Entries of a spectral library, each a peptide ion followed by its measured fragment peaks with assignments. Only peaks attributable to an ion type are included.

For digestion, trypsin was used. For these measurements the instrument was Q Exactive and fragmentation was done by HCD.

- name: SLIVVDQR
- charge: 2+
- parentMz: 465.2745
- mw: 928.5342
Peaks
72.082[470] imm V
84.045[118] imm Q-17
86.097[1000] imm L/I
173.129[470] a2
175.119[364] y1
183.113[101] b2-18
201.123[540] b2
303.177[318] y2
314.208[89] b3
418.202[54] y3
517.271[207] y4
616.341[354] y5
729.424[202] y6
END
Confidence in the match: 0.99

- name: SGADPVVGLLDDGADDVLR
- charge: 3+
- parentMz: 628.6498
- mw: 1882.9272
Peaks
143.118[270] GL-28 internal
145.060[136] b2
157.097[67] VG internal
169.133[152] PV-28 internal
171.113[126] GL internal
175.119[249] y1
197.128[189] PV internal
201.123[92] LD-28 internal
216.097[121] b3
229.118[165] LD internal
244.092[62] GAD internal
270.180[65] VGL internal
284.196[68] GLL internal
288.202[108] y2
296.197[145] PVV internal
331.124[258] b4
344.144[88] LDD internal
387.270[189] y3
399.225[79] GLLD internal
502.298[307] y4
527.245[296] b6
600.303[76] y5-17
617.324[664] y5
626.313[281] b7
665.326[121] b8-18
683.336[459] b8
688.360[231] y6
745.383[596] y7
778.405[91] b9-18
796.418[492] b9
860.408[590] y8
957.423[167] y9-18
975.435[1000] y9
1070.502[77] y10-18
1088.518[252] y10
END
Confidence in the match: 0.99

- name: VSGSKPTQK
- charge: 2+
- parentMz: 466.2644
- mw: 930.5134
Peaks
70.066[55] imm P
72.082[967] imm V
74.061[117] imm T
84.045[54] imm Q-17
84.081[208] imm K-17
101.071[100] imm Q
129.102[515] y1-18
130.086[118] y1-17
147.113[330] y1
159.113[293] a2
187.108[289] b2
216.134[29] a3
226.119[53] b3-18
331.160[30] b4
373.213[236] y7^2
407.728[107] y8-18^2
416.729[1000] y8^2
455.259[49] y4-18
457.258[227] parent-18^2
457.747[117] parent-17^2
473.272[204] y4
688.396[24] y6
745.418[250] y7
832.451[247] y8
END
Confidence in the match: 0.98